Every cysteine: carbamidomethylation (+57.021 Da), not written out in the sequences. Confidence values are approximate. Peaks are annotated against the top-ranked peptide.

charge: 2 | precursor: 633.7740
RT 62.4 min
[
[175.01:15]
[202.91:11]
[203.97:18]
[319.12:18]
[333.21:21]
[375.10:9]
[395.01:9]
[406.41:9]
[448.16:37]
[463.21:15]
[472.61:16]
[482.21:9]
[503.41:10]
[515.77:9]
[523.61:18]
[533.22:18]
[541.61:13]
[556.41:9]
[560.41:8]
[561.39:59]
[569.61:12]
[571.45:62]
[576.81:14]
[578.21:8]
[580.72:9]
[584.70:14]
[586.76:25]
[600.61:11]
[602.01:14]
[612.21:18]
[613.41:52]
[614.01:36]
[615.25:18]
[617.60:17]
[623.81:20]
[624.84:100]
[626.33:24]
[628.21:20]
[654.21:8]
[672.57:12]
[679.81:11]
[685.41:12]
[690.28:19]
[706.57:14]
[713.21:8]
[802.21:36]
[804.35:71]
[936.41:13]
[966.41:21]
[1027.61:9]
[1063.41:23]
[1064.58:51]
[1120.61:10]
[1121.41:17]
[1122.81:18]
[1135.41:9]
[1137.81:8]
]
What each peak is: y(2) +GK (203.97), y(3) +D (319.12), y(4) +E (448.16), y(5) +I (561.39), y(6) +E (690.28), y(7) +N (804.35), y(9) +EM (1064.58), y(10) +A (1135.41), b(2) +MA (202.91), b(4) +EM (463.21), b(9) (1063.41), a(2) (175.01), precursor-H2O^2 (624.84)
Hits:
1) MAEMNEIEDGK - 99%
Monoisotopic mass: 1265.5268 Da | Matched intensity: 38% | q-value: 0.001

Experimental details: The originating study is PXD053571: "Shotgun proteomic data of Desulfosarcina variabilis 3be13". The sample is from Desulfosarcina variabilis str. Montpellier. The sample: strain: 3be13; material: cell pellet. Enzyme used for proteolysis: trypsin. Which instrument? Bruker Daltonics amaZon series. Fragment m/z values are accurate only to about 0.5.